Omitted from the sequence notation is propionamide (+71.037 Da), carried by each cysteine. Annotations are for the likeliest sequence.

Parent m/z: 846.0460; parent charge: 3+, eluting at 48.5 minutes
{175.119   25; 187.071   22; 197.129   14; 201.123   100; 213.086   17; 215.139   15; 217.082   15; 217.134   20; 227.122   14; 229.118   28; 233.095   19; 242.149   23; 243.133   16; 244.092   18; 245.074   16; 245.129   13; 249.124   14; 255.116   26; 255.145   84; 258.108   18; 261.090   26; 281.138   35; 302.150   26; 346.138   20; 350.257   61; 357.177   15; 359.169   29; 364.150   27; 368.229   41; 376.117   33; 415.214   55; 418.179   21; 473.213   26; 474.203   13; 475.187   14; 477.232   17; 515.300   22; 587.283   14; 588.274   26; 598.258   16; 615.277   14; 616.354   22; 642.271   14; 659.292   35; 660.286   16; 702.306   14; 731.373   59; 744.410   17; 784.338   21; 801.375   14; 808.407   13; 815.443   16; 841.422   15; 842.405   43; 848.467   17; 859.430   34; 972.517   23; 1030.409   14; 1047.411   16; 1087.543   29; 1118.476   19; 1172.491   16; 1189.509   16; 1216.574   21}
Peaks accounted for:
ion	m/z
y2	255.145
y3	368.229
y4	515.300
y5	616.354
y6	731.373
y7	859.430
y8	972.517
y9	1087.543
y10	1216.574
b7	801.375
b10	1118.476
b11	1189.509
y7-H2O	841.422
y7-NH3	842.405
b6-NH3	598.258
b7-NH3	784.338
b11-NH3	1172.491
internal EGA	258.108
internal DTF-H2O	346.138
internal DLQ	357.177
internal PFN	359.169
internal DTF	364.150
internal MED	376.117
internal PFNN	473.213
internal DTFI	477.232
internal PFNNW	659.292
Candidates, best first: {"AAPFNNWMEGAMEDLQDTFIVH": 0.99}
Mods: none; Formula: C113H162N28O35S2; Precursor error: -1.5 ppm; Bond coverage: 12 of 21; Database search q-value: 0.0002; Protein: Alpha-actinin-1 (ACTN1, P12814); Position in protein: 518-539; Organism: Homo sapiens; Measured neutral mass: 2535.116 Da; Specificity: one end was not made by the enzyme; Stretches of unproven order: A1-W7, M8-G10, V21-H22

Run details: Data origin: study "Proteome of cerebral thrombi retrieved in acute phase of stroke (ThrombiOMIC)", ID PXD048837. The sample originates from Homo sapiens. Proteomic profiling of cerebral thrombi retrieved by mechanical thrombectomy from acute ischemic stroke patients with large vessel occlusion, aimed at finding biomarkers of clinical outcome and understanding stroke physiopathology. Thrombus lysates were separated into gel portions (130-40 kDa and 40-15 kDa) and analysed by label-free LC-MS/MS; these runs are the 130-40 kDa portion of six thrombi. Experimental condition: material: cerebral thrombus; clinical group: acute ischemic stroke with large vessel occlusion; treatment: mechanical thrombectomy; extract: gel portion 130-40 kDa, in-gel tryptic digest. The digest was prepared with trypsin. The instrument was Q Exactive, and the fragmentation method was HCD.